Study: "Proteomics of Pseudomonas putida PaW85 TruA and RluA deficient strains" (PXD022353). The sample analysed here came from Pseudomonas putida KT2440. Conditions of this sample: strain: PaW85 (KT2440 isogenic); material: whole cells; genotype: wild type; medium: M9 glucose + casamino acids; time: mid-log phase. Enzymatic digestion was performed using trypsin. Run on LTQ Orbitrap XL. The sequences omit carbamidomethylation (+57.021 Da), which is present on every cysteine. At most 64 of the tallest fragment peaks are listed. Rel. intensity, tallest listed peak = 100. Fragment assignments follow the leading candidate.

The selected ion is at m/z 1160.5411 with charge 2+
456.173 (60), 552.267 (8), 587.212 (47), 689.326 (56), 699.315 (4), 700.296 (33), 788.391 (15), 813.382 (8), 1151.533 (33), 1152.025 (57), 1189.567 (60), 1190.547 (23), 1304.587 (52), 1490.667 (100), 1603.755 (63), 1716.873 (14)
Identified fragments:
552.267: y4
689.326: y5
788.391: y6
1189.567: y10
1304.587: y11
1490.667: y12
1603.755: y13
456.173: b5-NH3
587.212: b6-NH3
699.315: b7-H2O
700.296: b7-NH3
813.382: b8-NH3
1151.533: prec-H2O++
1152.025: prec-NH3++
Candidate: QTGADMLLWDGACIVHEEFK
Certainty: 90%
PTMs: only the fixed ones
Theoretical neutral mass: 2319.0664 Da
Residues whose order the peaks leave open: Q1-L7, G11-I14, E17-K20